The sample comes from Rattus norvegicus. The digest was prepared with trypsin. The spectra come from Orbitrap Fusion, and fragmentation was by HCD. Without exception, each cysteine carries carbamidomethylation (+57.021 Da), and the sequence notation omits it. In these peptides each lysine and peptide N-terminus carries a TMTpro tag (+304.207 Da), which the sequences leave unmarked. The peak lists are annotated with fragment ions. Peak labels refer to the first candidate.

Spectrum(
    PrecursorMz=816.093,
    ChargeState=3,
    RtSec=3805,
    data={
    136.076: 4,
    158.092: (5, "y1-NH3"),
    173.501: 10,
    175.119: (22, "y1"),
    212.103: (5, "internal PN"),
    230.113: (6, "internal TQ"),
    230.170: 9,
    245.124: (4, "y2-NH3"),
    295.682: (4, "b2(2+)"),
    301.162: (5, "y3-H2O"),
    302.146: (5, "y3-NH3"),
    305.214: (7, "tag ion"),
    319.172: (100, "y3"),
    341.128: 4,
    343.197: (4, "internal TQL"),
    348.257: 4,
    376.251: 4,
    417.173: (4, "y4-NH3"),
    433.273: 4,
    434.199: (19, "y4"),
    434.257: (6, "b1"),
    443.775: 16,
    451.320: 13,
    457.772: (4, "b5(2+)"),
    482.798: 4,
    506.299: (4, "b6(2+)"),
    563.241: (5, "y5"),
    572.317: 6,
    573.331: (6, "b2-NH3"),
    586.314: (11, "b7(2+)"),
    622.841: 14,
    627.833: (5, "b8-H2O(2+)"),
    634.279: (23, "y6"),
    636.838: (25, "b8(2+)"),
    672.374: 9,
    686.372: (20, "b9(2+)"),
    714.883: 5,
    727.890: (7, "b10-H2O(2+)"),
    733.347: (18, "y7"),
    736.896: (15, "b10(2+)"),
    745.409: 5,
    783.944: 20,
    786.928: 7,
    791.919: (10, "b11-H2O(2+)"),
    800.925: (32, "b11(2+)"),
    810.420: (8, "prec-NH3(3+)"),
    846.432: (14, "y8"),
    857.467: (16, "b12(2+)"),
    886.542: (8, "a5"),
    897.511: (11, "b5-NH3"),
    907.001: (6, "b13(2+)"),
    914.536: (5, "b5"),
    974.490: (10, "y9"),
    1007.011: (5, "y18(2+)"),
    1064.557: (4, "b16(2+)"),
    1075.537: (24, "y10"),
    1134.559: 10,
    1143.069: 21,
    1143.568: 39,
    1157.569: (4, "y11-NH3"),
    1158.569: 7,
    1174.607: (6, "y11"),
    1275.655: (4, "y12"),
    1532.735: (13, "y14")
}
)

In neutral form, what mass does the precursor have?
The m/z less the proton mass (1.00728), all multiplied by 3, is 2445.257 Da.

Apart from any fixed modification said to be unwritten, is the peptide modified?
No, nothing to report.

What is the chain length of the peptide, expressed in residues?
It has 19 residues.

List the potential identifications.
1. ERPNLPCTVTQLVAEDGSR (confidence 0.99)